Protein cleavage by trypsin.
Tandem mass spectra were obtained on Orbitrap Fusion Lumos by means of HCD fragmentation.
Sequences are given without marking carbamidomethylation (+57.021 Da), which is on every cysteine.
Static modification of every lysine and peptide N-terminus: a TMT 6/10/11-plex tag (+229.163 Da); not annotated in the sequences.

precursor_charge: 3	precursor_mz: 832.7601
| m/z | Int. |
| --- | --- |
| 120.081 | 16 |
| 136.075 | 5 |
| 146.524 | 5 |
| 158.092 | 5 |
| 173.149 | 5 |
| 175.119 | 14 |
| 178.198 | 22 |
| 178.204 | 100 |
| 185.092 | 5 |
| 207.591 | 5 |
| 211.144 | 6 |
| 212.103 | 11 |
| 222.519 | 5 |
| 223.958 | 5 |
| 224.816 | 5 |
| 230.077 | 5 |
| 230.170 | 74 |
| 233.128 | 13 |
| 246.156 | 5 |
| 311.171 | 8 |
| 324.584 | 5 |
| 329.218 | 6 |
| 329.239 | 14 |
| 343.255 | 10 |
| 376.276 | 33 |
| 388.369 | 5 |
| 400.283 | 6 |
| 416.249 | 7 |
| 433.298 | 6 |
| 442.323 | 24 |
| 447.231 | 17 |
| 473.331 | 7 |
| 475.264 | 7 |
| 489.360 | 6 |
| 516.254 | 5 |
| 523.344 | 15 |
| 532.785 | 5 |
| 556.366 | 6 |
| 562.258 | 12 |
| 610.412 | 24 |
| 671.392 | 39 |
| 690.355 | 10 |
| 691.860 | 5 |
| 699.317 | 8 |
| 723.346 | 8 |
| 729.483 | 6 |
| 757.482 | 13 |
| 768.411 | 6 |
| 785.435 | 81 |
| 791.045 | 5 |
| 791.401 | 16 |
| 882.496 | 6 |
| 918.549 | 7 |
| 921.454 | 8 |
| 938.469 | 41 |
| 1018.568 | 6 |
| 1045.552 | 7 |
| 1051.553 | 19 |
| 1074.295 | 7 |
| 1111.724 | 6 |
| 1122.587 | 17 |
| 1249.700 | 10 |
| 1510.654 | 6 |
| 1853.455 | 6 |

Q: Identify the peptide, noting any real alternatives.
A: IVNDNPYGNGTAIFTTNGATAR (0.99)

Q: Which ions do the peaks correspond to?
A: 120.08 immonium F, 136.08 immonium Y, 158.09 y1-NH3, 175.12 y1, 230.17 cleaved tag, 246.16 y2, 343.26 b1, 442.32 b2, 475.26 y5, 556.37 b3, 671.39 b4, 690.36 y7, 768.41 b5-NH3, 785.44 b5, 791.40 y8, 882.50 b6, 938.47 y9, 1045.55 b7, 1051.55 y10, 1122.59 y11